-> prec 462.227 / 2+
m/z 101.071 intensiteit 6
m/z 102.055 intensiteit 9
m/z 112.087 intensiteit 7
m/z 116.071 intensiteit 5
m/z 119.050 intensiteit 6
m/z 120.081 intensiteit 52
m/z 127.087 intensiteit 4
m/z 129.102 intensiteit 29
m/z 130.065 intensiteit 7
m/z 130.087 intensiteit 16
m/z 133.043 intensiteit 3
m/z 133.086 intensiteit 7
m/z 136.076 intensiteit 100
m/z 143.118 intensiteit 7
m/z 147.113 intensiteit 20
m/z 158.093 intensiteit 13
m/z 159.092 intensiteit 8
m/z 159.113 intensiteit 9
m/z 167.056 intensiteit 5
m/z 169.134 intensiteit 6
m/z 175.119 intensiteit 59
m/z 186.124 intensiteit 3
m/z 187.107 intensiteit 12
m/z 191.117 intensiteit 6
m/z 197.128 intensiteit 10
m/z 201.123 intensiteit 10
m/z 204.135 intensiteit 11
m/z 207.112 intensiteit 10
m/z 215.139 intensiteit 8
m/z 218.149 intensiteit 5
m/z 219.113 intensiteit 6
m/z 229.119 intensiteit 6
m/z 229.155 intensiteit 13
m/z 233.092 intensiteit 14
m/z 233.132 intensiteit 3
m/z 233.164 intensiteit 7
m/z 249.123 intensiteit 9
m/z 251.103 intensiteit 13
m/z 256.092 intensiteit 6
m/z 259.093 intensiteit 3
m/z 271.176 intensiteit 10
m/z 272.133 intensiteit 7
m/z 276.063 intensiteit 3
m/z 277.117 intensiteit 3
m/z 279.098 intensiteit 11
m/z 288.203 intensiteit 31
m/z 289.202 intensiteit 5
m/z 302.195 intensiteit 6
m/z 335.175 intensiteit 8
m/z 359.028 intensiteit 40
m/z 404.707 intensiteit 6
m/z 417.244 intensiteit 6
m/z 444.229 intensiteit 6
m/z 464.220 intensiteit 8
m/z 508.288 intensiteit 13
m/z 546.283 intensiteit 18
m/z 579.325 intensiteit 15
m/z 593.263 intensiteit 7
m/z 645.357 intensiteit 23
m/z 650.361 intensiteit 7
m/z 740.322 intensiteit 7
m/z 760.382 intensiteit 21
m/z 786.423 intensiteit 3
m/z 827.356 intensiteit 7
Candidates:
1. YDVEELR: 99%
PTMs: none
Molecular formula: C40H62N10O15
Monoisotopic mass: 922.4396 Da
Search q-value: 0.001
Protein: 2-hydroxyacid dehydrogenase (PHATRDRAFT_48946, B7G8Z0)
Residues: 226-232
Observed mass: 922.439 Da
Order taken from the database: none
Labelled peaks: Imm-E 102.055; Imm-R-NH3 112.087; Imm-Y 136.076; y1-NH3+ 158.093; y1+ 175.119; a2+ 251.103; y2-NH3+ 271.176; b2+ 279.098; y2+ 288.203; y3+ 417.244; y4+ 546.283; y5+ 645.357; y6+ 760.382

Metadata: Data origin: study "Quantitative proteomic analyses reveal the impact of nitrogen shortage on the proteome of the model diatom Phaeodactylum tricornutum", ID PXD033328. Species sampled: Phaeodactylum tricornutum. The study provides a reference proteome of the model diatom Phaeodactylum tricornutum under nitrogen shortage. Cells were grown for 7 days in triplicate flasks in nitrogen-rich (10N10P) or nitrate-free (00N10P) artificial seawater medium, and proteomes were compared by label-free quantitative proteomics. 20 µg protein stacked in NuPAGE gel, in-gel trypsin digestion, tip-based strong cation exchange into 4 fractions, C18 desalting; nanoLC (Reprosil C18, 140 min gradient) on Q Exactive HF, data-dependent MS/MS. Sample details: strain: Pt1 CCMP2561; material: cells; time: 7 days. The digest was prepared with trypsin. Instrument = Q Exactive HF; fragmentation = HCD.